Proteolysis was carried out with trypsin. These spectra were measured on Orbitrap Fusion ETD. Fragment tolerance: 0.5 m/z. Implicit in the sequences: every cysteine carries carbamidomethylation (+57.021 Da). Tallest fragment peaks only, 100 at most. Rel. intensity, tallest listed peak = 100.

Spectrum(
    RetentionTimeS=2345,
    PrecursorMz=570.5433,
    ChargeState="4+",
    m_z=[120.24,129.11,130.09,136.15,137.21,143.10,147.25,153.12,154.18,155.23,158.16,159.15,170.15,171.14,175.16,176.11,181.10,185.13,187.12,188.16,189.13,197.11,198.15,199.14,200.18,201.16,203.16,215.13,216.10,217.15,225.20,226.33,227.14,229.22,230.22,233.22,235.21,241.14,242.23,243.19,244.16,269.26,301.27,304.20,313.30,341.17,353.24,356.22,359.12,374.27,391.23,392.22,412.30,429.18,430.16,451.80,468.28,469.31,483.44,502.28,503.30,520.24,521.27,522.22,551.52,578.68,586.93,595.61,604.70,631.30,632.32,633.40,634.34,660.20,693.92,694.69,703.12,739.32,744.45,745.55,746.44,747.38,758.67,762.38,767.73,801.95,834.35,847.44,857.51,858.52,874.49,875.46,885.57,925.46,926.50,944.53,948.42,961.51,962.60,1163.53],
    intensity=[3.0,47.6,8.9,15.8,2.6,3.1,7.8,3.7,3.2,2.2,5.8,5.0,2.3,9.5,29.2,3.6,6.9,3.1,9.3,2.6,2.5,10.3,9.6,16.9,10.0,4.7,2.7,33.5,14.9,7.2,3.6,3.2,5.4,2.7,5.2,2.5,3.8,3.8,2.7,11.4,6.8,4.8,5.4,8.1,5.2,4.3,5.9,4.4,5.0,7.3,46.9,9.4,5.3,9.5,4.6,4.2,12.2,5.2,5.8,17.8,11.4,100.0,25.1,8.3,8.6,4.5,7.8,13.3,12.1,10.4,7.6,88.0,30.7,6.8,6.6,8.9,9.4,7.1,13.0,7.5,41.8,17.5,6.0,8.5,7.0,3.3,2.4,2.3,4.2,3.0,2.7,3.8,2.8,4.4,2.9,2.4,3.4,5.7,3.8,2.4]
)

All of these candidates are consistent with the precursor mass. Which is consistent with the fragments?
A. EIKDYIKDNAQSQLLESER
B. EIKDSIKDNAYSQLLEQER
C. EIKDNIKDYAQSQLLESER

Answer: A

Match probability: 0.99
Marked peaks: y4 (520.24), y5 (633.40), y3 (391.23), y6 (746.44), a2 (215.13), y5 isotope (634.34), y1 (175.16), y4 isotope (521.27), y4-H2O (502.28), y6 isotope (747.38), immonium Y (136.15), b6-H2O (744.45), b4-H2O (468.28), b2 (243.19), b5-H2O (631.30), y3 isotope (392.22), b9-H2O++ (551.52), b6 (762.38), y2 (304.20), b6-H2O isotope (745.55), b3-H2O (353.24), y1-NH3 (158.16), y8 (961.51), y7-NH3 (857.51), y8 isotope (962.60), b2-H2O (225.20), y7 (874.49), y8-NH3 (944.53)